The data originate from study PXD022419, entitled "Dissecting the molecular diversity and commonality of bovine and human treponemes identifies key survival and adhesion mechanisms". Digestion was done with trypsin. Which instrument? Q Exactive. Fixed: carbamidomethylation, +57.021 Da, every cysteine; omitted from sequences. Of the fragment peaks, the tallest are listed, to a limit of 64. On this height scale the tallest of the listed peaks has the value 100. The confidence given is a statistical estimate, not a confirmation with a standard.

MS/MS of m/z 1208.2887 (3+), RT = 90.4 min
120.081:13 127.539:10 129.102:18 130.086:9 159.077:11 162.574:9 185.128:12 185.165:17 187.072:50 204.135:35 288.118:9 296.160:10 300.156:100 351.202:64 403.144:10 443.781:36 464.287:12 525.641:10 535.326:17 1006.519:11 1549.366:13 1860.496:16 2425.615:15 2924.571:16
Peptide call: GELVDTDALVEALESGKVYGAGIDTLDNEIAIFGK [toss-up, 60%]
Measured neutral mass: 3621.844 Da
Annotated peaks: {"y2": 204.135, "y3": 351.202, "y4": 464.287, "y5": 535.326, "y9": 1006.519, "b2": 187.072, "b3": 300.156, "y1-H2O": 129.102, "y1-NH3": 130.086, "a2": 159.077, "int(AL)": 185.128, "int(TDA)": 288.118, "int(DTDA)": 403.144, "imm F": 120.081}